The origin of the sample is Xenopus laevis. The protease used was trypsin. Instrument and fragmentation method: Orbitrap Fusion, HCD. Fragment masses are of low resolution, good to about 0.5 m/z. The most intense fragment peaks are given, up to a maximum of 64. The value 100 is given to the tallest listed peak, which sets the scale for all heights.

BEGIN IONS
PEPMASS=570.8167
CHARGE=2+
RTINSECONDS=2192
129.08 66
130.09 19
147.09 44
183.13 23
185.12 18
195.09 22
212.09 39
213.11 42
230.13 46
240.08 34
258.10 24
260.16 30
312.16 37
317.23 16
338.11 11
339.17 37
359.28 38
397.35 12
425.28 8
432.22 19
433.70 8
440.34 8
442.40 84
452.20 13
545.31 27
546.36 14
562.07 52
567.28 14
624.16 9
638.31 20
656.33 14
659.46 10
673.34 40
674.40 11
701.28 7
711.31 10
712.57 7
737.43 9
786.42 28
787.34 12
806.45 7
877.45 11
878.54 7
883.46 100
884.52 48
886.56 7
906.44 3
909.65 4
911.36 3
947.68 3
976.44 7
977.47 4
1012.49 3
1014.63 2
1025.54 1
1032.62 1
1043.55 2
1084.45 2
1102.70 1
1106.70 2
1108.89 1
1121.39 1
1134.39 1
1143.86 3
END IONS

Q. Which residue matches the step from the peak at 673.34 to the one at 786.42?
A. For a gap of 113.08, the match is leucine or isoleucine (L/I), with residue mass 113.08.

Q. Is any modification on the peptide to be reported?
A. None.

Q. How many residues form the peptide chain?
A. 10 residues.

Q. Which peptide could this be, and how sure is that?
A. QEPLQIDAVK - firm, 99%

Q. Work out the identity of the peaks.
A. {"y1-H2O": 129.08, "y1": 147.09, "a2": 230.13, "b2-H2O": 240.08, "b2": 258.10, "y3": 317.23, "b3-NH3": 338.11, "y4": 432.22, "a4": 440.34, "y8++": 442.40, "y5": 545.31, "precursor-H2O++": 562.07, "y6-NH3": 656.33, "y6": 673.34, "y6 13C": 674.40, "y7": 786.42, "y7 13C": 787.34, "b7-H2O": 806.45, "b8-H2O": 877.45, "y8": 883.46, "y8 13C": 884.52, "b9-H2O": 976.44, "y9": 1012.49}

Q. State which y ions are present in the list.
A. y1, y3, y4, y5, y6, y7, y8 and y9.

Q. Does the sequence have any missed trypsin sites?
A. Zero missed sites.